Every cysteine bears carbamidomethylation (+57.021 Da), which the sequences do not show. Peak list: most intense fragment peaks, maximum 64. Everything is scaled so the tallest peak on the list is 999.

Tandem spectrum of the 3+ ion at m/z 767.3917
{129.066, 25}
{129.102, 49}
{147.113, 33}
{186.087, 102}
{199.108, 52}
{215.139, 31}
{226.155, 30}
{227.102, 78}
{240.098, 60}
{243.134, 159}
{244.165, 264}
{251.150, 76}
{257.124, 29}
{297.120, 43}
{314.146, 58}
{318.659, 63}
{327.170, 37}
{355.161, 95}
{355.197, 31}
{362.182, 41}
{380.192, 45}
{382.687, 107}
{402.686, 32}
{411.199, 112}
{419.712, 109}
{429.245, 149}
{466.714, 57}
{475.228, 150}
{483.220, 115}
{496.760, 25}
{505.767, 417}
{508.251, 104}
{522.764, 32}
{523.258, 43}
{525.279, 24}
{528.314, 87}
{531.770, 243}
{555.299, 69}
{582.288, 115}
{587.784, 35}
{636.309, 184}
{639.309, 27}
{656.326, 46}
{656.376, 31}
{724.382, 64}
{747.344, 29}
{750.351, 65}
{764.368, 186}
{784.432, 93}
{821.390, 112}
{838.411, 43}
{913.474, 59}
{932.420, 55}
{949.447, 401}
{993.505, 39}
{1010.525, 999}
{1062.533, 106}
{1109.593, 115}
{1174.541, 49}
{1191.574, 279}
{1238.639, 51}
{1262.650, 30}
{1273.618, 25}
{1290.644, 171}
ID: HLEQQQGQLEVPEQQVGQPK
Match confidence: 99%
Monoisotopic mass: 2299.1557 Da
Matched intensity: 92%
Source protein: Involucrin (IVL, P07476)
Residues: 442-461
Observed mass: 2299.153 Da
Residues whose order the peaks leave open: H1-L2, G17-Q18
Matched peaks:
{129.066, 25} "n/a"
{129.102, 49} "y1-H2O"
{147.113, 33} "y1"
{186.087, 102} "internal QG"
{199.108, 52} "internal PE-CO"
{215.139, 31} "internal LE-CO"
{226.155, 30} "y2-H2O"
{227.102, 78} "internal PE"
{240.098, 60} "n/a"
{243.134, 159} "internal LE"
{244.165, 264} "y2"
{251.150, 76} "b2"
{257.124, 29} "internal QQ"
{297.120, 43} "n/a"
{314.146, 58} "internal QQG"
{318.659, 63} "b5++"
{327.170, 37} "n/a"
{355.161, 95} "internal PEQ"
{355.197, 31} "y3-NH3"
{362.182, 41} "b3-H2O"
{380.192, 45} "b3"
{382.687, 107} "b6++"
{402.686, 32} "b7-NH3++"
{411.199, 112} "b7++"
{419.712, 109} "n/a"
{429.245, 149} "y4"
{466.714, 57} "b8-NH3++"
{475.228, 150} "b8++"
{483.220, 115} "internal PEQQ"
{496.760, 25} "y9-H2O++"
{505.767, 417} "y9++"
{508.251, 104} "b4"
{522.764, 32} "b9-H2O++"
{523.258, 43} "b9-NH3++"
{525.279, 24} "n/a"
{528.314, 87} "y5"
{531.770, 243} "b9++"
{555.299, 69} "y10++"
{582.288, 115} "internal PEQQV"
{587.784, 35} "b10-NH3++"
{636.309, 184} "b5"
{639.309, 27} "internal PEQQVG"
{656.326, 46} "n/a"
{656.376, 31} "y6"
{724.382, 64} "n/a"
{747.344, 29} "b6-NH3"
{750.351, 65} "n/a"
{764.368, 186} "b6"
{784.432, 93} "y7"
{821.390, 112} "b7"
{838.411, 43} "n/a"
{913.474, 59} "y8"
{932.420, 55} "b8-NH3"
{949.447, 401} "b8"
{993.505, 39} "y9-NH3"
{1010.525, 999} "y9"
{1062.533, 106} "b9"
{1109.593, 115} "y10"
{1174.541, 49} "b10-NH3"
{1191.574, 279} "b10"
{1238.639, 51} "y11"
{1262.650, 30} "a11"
{1273.618, 25} "b11-NH3"
{1290.644, 171} "b11"

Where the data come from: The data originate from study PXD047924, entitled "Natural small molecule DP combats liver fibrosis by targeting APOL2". Derived from Homo sapiens. The study sought the direct protein target of the anti-fibrotic natural diterpenoid DP in the human hepatic stellate cell line LX-2. A photoaffinity probe (DP-PT) was used for labeling in live cells (in situ) or in cell lysates (in vitro), with probe versus no-probe control and probe versus probe plus excess DP competition. Recorded for this sample: strain: LX-2; material: hepatic stellate cells (live-cell labeling); comparison: 10 µM DP-PT probe versus no-probe control. Protease for the digest: trypsin. Fragment spectra were generated by HCD and measured on Q Exactive.